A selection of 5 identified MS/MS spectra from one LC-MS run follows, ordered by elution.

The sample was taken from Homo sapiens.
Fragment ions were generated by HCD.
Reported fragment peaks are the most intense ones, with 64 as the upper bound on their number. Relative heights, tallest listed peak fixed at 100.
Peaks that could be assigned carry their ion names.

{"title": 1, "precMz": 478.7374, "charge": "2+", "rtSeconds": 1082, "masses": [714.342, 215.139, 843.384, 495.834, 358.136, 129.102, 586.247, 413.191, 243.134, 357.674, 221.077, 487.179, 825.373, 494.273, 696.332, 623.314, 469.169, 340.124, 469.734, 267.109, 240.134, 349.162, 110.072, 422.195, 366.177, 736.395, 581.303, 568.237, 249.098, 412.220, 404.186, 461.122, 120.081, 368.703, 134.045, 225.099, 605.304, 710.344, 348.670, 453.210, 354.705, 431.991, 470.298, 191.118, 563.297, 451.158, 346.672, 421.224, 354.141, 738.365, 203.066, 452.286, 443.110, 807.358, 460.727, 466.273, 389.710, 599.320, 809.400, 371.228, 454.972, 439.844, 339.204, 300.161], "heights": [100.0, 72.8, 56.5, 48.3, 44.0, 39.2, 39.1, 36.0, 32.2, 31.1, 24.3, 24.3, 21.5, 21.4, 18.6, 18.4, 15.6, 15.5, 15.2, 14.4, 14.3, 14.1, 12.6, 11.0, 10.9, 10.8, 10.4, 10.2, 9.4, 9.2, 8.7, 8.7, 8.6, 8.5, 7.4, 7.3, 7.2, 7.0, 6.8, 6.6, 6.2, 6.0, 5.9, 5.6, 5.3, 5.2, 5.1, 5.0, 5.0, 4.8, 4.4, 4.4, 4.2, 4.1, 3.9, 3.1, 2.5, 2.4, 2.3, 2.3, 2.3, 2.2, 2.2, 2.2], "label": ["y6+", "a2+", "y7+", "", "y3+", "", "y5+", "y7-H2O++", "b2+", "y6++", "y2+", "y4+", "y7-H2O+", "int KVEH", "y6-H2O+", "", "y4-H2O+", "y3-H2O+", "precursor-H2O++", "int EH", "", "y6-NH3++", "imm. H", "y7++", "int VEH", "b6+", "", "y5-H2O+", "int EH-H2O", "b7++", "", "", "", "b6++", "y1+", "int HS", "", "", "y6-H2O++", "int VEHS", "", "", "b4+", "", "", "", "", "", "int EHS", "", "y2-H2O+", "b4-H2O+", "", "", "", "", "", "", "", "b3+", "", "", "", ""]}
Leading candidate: IEKVEHSD (99%)
Modifications: none
Bond coverage: 7 of 7
Order not shown by the fragments: none

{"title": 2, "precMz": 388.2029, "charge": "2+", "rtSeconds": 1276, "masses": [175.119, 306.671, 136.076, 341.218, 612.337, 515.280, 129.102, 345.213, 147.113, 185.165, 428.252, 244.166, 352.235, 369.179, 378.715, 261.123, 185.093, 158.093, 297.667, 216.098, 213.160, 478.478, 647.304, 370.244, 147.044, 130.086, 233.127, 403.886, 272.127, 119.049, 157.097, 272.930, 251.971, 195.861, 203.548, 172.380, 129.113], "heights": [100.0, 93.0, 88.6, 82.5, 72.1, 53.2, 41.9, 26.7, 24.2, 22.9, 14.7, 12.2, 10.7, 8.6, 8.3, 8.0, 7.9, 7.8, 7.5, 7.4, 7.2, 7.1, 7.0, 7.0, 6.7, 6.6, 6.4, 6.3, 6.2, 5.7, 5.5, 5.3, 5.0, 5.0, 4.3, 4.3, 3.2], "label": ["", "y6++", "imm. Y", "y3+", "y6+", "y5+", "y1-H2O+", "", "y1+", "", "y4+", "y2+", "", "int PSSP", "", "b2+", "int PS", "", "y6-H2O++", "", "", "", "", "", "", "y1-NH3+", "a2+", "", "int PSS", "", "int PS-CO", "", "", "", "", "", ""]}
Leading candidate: YPSSPPK (99%)
Modifications: none
Bond coverage: 6 of 6
Order not shown by the fragments: none

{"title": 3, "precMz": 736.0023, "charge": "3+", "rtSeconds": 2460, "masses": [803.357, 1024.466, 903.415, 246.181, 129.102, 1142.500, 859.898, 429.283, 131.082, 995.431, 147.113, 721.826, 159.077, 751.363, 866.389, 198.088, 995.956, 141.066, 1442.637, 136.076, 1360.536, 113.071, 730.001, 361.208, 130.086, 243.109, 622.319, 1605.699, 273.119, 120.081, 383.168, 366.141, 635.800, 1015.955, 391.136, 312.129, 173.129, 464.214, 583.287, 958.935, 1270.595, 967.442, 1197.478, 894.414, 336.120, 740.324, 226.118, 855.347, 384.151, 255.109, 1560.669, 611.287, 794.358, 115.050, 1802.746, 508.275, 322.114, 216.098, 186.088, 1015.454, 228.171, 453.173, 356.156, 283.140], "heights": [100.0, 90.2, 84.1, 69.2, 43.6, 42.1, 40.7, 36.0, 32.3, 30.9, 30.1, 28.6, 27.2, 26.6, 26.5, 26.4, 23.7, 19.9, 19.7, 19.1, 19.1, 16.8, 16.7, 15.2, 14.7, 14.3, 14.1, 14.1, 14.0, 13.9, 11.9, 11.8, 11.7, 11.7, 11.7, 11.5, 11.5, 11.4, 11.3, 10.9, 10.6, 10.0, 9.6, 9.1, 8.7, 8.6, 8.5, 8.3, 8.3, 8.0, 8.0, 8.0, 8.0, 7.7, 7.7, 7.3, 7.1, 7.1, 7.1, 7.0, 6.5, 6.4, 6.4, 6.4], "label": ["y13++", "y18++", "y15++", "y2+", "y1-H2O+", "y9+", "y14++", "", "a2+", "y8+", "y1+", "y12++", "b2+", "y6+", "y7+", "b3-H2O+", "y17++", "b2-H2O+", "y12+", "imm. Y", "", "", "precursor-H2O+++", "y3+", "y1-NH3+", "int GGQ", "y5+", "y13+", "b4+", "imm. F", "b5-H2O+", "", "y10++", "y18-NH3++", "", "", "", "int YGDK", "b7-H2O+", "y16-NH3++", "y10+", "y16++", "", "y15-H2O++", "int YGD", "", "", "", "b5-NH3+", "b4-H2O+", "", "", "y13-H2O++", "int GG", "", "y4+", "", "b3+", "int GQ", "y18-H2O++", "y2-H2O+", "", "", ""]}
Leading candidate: GTGGQSIYGDKFEDENFDVK (99%)
Modifications: none
Bond coverage: 17 of 19
Order not shown by the fragments: G1-T2, G9-D10

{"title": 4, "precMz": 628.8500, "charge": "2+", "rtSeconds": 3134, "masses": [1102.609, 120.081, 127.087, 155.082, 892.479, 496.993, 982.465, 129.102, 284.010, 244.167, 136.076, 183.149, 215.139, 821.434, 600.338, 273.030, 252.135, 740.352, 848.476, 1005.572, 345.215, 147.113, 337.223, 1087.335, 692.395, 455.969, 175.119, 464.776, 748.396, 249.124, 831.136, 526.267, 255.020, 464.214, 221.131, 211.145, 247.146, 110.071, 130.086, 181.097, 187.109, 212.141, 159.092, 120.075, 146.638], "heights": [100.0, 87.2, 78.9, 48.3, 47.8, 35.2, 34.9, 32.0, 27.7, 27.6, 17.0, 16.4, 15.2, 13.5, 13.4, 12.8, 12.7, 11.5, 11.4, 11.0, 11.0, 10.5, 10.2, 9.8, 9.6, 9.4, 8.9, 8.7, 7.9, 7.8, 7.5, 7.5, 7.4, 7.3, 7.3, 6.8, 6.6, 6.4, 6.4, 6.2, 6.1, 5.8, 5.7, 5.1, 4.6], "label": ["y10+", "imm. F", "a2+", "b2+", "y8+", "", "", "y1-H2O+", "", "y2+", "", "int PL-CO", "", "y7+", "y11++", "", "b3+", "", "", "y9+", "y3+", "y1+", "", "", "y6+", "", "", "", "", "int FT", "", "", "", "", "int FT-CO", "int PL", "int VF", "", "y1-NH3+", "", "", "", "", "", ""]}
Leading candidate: GPPLAETVFTPK (99%)
Modifications: none
Bond coverage: 9 of 11
Order not shown by the fragments: T7-F9

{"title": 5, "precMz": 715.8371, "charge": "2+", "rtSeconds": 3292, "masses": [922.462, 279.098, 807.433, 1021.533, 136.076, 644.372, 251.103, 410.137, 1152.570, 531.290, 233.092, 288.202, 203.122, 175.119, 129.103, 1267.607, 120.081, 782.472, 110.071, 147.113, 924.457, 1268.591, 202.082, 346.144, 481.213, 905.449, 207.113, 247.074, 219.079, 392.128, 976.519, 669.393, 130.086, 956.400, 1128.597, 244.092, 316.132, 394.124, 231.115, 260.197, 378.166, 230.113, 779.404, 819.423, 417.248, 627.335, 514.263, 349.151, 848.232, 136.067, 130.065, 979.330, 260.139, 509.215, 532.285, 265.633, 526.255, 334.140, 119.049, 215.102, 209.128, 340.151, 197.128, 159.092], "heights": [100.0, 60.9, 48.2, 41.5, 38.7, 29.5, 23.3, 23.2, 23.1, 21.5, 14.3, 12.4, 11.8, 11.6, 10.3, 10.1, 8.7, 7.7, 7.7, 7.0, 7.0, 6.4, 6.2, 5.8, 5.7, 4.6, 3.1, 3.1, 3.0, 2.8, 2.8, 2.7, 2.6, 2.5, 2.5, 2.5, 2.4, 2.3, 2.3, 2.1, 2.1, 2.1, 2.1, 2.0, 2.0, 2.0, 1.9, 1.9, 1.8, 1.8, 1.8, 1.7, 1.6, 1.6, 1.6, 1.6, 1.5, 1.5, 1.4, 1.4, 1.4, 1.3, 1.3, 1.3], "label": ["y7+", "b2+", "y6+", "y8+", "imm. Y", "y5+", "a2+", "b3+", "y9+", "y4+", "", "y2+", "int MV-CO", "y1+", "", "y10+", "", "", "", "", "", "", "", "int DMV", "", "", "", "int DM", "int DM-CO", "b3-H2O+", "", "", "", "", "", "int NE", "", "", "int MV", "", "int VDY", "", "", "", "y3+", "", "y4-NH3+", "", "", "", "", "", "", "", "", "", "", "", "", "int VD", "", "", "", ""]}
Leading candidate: YDMVDYLNELR (99%)
Modifications: none
Bond coverage: 10 of 10
Order not shown by the fragments: none